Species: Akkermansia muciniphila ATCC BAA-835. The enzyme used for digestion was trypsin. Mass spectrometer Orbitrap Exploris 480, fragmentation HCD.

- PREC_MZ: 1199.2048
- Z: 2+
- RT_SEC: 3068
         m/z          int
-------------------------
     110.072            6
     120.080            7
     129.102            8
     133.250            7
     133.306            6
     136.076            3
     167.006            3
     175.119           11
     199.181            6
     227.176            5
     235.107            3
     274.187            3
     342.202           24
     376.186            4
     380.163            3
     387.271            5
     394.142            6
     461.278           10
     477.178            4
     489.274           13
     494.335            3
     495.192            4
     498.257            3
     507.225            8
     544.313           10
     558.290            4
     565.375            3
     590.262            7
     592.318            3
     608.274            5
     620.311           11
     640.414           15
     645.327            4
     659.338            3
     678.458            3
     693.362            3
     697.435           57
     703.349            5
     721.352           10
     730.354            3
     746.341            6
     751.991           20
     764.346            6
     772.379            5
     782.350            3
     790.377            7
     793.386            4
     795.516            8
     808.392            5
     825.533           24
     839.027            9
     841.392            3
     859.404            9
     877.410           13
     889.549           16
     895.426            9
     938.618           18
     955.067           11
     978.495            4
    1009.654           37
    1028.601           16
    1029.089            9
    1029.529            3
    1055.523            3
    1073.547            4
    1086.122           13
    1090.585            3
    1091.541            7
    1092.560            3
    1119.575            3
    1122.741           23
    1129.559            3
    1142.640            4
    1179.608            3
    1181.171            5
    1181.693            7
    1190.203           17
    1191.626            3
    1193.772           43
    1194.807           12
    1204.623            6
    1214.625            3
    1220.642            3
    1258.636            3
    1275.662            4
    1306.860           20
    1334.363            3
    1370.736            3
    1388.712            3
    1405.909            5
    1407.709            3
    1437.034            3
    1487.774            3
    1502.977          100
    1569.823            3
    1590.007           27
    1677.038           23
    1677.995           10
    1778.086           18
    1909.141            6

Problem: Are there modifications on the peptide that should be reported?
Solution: None to report.

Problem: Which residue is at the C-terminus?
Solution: Arginine, R.

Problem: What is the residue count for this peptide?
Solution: It has 23 residues.

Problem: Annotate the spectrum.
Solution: 175.119 [y1+]; 274.187 [y2+]; 387.271 [y3+]; 640.414 [y6+]; 697.435 [y7+]; 825.533 [y8+]; 938.618 [y9+]; 1009.654 [y10+]; 1122.741 [y11+]; 1193.772 [y12+]; 1306.860 [y13+]; 1405.909 [y14+]; 1502.977 [y15+]; 751.991 [y15++]; 1590.007 [y16+]; 795.516 [y16++]; 1677.038 [y17+]; 839.027 [y17++]; 1778.086 [y18+]; 889.549 [y18++]; 1909.141 [y19+]; 955.067 [y19++]; 1028.601 [y20++]; 1086.122 [y21++]; 227.176 [b2+]; 342.202 [b3+]; 489.274 [b4+]; 620.311 [b5+]; 721.352 [b6+]; 808.392 [b7+]; 895.426 [b8+]; 1091.541 [b10+]; 1204.623 [b11+]; 1275.662 [b12+]; 703.349 [b6-H2O+]; 790.377 [b7-H2O+]; 877.410 [b8-H2O+]; 1073.547 [b10-H2O+]; 1370.736 [b13-H2O+]; 199.181 [a2+]; 461.278 [a4+]; 592.318 [a5+]; 693.362 [a6+]; 1190.203 [p-H2O++]; 376.186 [internal LDF]; 380.163 [internal FMT]; 394.142 [internal DFM]; 494.335 [internal PVIAI]; 495.192 [internal DFMT]; 507.225 [internal LDFM]; 565.375 [internal PVIAIA]; 120.080 [imm(F)]

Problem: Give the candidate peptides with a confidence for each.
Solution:
#1 LLDFMTSSPVIAIALKGPGVIVR - 99%

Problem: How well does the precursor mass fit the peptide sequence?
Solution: Error in ppm: +3.6 (calculated m/z 1199.2005).

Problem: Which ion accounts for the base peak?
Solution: Ion: y15+. m/z: 1502.977. Corresponds to the last 15 residues (PVIAIALKGPGVIVR), charge 1+.

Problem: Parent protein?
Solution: nucleoside-diphosphate kinase (Amuc_1580, B2ULL3), residues 71 to 93.